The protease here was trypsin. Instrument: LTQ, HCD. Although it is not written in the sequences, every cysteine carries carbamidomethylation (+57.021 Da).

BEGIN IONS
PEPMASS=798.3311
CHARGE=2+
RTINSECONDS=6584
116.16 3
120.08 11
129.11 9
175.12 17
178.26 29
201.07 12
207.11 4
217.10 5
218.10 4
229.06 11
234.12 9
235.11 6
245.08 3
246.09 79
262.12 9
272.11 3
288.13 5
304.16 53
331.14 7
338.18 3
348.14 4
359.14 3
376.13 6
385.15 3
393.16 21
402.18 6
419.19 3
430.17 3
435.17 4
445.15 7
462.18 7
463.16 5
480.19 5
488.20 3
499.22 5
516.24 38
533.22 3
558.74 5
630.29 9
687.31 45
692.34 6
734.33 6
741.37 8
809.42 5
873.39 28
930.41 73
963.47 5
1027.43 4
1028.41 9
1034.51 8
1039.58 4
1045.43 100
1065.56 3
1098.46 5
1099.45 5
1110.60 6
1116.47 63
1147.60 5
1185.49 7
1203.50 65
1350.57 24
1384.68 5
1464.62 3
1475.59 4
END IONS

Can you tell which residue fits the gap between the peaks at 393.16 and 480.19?
Gap 87.03: serine (S), residue mass 87.03.

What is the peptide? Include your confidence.
MNFSAN(+0.98)GWGNPDER
Match probability: 0.99

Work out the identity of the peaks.
175.12 is y1, 304.16 is y2, 419.19 is y3, 516.24 is y4, 630.29 is y5, 687.31 is y6, 873.39 is y7, 930.41 is y8, 1045.43 is y9, 1116.47 is y10, 558.74 is y10(2+), 1203.50 is y11, 1350.57 is y12, 1464.62 is y13, 246.09 is b2, 393.16 is b3, 480.19 is b4, 499.22 is y4-NH3, 1027.43 is y9-H2O, 1028.41 is y9-NH3, 1098.46 is y10-H2O, 1099.45 is y10-NH3, 1185.49 is y11-H2O, 229.06 is b2-NH3, 376.13 is b3-NH3, 462.18 is b4-H2O, 463.16 is b4-NH3, 533.22 is b5-H2O, 218.10 is a2, 207.11 is internal FS-CO, 217.10 is internal FS-H2O, 234.12 is internal NF-CO, 235.11 is internal FS, 245.08 is internal DE, 262.12 is internal NF, 359.14 is internal N(+0.98)GW, 430.17 is internal AN(+0.98)GW, 120.08 is imm. F

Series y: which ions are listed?
y1, y2, y3, y4, y5, y6, y7, y8, y9, y10, y11, y12 and y13.

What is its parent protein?
Alpha-galactoside ABC transporter, substrate-binding protein (agpA, Q2K083), residues 386 to 399.